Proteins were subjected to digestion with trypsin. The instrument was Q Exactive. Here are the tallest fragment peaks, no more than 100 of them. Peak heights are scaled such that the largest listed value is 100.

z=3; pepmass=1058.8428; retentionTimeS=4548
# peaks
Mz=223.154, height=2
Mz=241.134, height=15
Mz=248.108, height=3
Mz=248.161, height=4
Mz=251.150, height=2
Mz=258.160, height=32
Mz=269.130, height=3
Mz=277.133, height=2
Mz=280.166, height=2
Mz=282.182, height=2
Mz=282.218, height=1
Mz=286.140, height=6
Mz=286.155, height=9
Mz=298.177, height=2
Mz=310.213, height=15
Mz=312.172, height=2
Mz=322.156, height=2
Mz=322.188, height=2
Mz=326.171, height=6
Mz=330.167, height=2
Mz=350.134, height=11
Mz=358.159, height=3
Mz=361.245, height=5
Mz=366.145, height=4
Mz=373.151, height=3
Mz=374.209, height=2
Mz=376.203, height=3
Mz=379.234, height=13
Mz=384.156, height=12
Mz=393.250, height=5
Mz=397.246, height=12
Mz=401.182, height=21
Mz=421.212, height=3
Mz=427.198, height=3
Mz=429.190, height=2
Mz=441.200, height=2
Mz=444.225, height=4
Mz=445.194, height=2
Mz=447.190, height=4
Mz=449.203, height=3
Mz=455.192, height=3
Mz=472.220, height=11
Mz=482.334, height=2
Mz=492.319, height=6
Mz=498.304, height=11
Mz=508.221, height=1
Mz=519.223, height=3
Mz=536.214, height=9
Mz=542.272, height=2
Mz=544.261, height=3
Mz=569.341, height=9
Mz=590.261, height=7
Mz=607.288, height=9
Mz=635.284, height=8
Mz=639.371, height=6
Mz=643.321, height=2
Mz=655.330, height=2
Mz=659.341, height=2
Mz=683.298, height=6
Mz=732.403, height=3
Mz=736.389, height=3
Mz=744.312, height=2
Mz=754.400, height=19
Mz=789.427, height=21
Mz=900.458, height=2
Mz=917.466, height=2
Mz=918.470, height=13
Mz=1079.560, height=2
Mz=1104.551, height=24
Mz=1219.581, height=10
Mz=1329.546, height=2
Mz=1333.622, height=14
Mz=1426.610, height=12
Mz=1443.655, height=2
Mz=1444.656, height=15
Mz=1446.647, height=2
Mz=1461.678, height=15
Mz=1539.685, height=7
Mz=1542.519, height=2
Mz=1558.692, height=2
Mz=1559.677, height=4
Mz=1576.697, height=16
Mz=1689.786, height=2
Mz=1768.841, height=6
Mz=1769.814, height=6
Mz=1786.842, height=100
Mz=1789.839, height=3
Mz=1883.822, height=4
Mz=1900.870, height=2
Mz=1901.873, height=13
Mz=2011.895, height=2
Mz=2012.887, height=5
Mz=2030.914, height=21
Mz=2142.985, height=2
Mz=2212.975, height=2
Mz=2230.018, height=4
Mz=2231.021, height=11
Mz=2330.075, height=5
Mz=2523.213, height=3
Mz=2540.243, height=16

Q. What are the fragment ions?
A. HI-CO internal at 223.154; y(2) at 248.161; HI internal at 251.150; a(2) at 258.160; VDA internal at 286.140; b(2) at 286.155; PIV internal at 310.213; AHI internal at 322.188; DPL internal at 326.171; SIE internal at 330.167; DAY internal at 350.134; IED internal at 358.159; y(3) at 361.245; WEG internal at 373.151; YPI internal at 374.209; PIVS internal at 397.246; b(3) at 401.182; GYAH internal at 429.190; DPLD internal at 441.200; a(4) at 444.225; SIED internal at 445.194; DAYP internal at 447.190; VDAY internal at 449.203; b(4) at 472.220; y(4) at 498.304; WEGY internal at 536.214; y(9)-NH3++ at 544.261; y(5) at 569.341; a(5) at 607.288; b(5) at 635.284; PIVSIE internal at 639.371; PLDQND internal at 683.298; y(6) at 732.403; y(7) at 789.427; y(8)-H2O at 900.458; y(8) at 918.470; y(9) at 1104.551; y(10) at 1219.581; y(11) at 1333.622; y(12)-H2O at 1443.655; y(12)-NH3 at 1444.656; y(12) at 1461.678; y(13)-H2O at 1558.692; y(13)-NH3 at 1559.677; y(13) at 1576.697; y(14) at 1689.786; y(15)-H2O at 1768.841; y(15)-NH3 at 1769.814; y(15) at 1786.842; y(16) at 1901.873; y(17)-H2O at 2012.887; y(17) at 2030.914; y(19) at 2231.021; y(22)-NH3 at 2523.213; y(22) at 2540.243

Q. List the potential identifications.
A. WVDAYPIVSIEDPLDQNDWEGYAHITK (prob. 99%)

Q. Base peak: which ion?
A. m/z 1786.842 is labelled y(15), which refers to the last 15 residues (PLDQNDWEGYAHITK), charge 1+.

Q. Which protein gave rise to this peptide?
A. Enolase (eno, A0AAE6M6D2, Treponema phagedenis), residues 279 to 305.

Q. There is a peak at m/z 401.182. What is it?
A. The peak at m/z 401.182 is assigned to b(3), which represents the first 3 residues (WVD), charge 1+.